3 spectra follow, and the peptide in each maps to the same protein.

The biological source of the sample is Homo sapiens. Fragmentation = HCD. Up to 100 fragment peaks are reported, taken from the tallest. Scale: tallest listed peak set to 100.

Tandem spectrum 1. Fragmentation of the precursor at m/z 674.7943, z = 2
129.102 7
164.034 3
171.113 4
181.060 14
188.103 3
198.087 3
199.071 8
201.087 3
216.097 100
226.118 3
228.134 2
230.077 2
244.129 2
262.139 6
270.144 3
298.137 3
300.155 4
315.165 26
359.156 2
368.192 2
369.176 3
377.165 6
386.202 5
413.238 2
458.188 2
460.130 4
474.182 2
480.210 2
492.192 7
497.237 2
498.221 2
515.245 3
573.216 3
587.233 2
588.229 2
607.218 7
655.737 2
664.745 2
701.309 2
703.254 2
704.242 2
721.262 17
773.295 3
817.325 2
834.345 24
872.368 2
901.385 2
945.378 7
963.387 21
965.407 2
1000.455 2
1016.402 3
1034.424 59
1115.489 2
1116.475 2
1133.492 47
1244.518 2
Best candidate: SQVAELNDDDKD (confidence 99%)
Peak assignments:
- internal VA, 171.113
- a2, 188.103
- b2-H2O, 198.087
- b2-NH3, 199.071
- internal AE, 201.087
- b2, 216.097
- internal QV, 228.134
- internal ND, 230.077
- y2-H2O, 244.129
- y2, 262.139
- b3-NH3, 298.137
- internal VAE, 300.155
- b3, 315.165
- y3-H2O, 359.156
- b4-H2O, 368.192
- b4-NH3, 369.176
- y3, 377.165
- b4, 386.202
- internal VAEL, 413.238
- internal LNDD, 458.188
- internal NDDD, 460.130
- y4-H2O, 474.182
- y4, 492.192
- b5-H2O, 497.237
- b5-NH3, 498.221
- b5, 515.245
- y5, 607.218
- y6-H2O, 703.254
- y6, 721.262
- y7-NH3, 817.325
- y7, 834.345
- y8-H2O, 945.378
- y8, 963.387
- y9, 1034.424
- y10-H2O, 1115.489
- y10-NH3, 1116.475
- y10, 1133.492
- y11-NH3, 1244.518

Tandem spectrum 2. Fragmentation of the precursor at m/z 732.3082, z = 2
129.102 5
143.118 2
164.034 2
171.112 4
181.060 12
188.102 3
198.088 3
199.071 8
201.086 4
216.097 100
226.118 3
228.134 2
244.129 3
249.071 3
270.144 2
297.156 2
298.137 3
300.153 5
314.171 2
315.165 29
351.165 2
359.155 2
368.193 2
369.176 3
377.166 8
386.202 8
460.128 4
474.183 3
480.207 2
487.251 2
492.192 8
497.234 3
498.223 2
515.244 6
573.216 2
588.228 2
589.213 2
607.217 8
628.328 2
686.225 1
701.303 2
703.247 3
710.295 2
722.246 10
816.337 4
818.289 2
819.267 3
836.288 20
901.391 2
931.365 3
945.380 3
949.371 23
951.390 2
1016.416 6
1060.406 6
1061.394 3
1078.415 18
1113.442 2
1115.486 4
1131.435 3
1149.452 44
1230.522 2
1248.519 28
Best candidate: SQVAELNDDDKDD (confidence 99%)
Peak assignments:
- internal VA-CO, 143.118
- internal VA, 171.112
- a2, 188.102
- b2-H2O, 198.088
- b2-NH3, 199.071
- internal AE, 201.086
- b2, 216.097
- internal QV, 228.134
- internal DK, 244.129
- y2, 249.071
- b3-H2O, 297.156
- b3-NH3, 298.137
- internal VAE, 300.153
- internal AEL, 314.171
- b3, 315.165
- y3-H2O, 359.155
- b4-H2O, 368.193
- b4-NH3, 369.176
- y3, 377.166
- b4, 386.202
- internal NDDD, 460.128
- y4-H2O, 474.183
- a5, 487.251
- y4, 492.192
- b5-H2O, 497.234
- b5-NH3, 498.223
- b5, 515.244
- y5-H2O, 589.213
- y5, 607.217
- b6, 628.328
- y6, 722.246
- y7-NH3, 819.267
- y7, 836.288
- y8-H2O, 931.365
- y8, 949.371
- y9-H2O, 1060.406
- y9-NH3, 1061.394
- y9, 1078.415
- y10-H2O, 1131.435
- y10, 1149.452
- y11, 1248.519

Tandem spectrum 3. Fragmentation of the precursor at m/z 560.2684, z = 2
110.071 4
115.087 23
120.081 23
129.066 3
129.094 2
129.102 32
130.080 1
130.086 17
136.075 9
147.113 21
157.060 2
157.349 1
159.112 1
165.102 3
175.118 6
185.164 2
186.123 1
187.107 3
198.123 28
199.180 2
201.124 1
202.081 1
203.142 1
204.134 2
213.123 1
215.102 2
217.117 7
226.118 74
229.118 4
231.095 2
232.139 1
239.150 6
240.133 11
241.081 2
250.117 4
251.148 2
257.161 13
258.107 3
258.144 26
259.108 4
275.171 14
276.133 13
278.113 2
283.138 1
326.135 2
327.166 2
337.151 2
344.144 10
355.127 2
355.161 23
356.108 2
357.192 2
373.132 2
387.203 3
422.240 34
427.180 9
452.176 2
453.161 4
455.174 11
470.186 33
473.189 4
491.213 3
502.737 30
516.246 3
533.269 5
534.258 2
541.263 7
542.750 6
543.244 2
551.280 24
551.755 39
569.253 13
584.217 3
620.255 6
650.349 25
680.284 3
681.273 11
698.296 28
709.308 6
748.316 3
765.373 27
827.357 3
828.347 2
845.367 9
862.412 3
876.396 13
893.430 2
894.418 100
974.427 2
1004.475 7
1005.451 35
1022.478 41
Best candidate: PQEDVEFQK (confidence 99%)
Peak assignments:
- imm(F), 120.081
- y1-H2O, 129.102
- y1-NH3, 130.086
- y1, 147.113
- internal DV-CO, 187.107
- a2, 198.123
- internal VE-CO, 201.124
- internal DV, 215.102
- b2, 226.118
- internal VE, 229.118
- y2-H2O, 257.161
- internal QE, 258.107
- y2-NH3, 258.144
- y2, 275.171
- internal FQ, 276.133
- internal EDV-H2O, 326.135
- a3, 327.166
- b3-H2O, 337.151
- internal EDV, 344.144
- b3, 355.161
- internal QED, 373.132
- y3, 422.240
- b4-H2O, 452.176
- b4-NH3, 453.161
- b4, 470.186
- internal EDVE, 473.189
- internal DVEF, 491.213
- y8-H2O^2+, 502.737
- y4-H2O, 533.269
- y4-NH3, 534.258
- a5, 541.263
- y4, 551.280
- precursor-NH3^2+, 551.755
- b5, 569.253
- y5, 650.349
- b6-H2O, 680.284
- b6-NH3, 681.273
- b6, 698.296
- y6, 765.373
- b7-H2O, 827.357
- b7-NH3, 828.347
- b7, 845.367
- y7, 894.418
- y8-H2O, 1004.475
- y8-NH3, 1005.451
- y8, 1022.478

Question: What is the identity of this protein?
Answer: MKI67 FHA domain-interacting nucleolar phosphoprotein (NIFK, Q9BYG3).

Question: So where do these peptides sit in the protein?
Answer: PQEDVEFQK (16-24), SQVAELNDDDKD (247-258), SQVAELNDDDKDD (247-259).

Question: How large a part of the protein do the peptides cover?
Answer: 8%, that is 22 of 293 residues.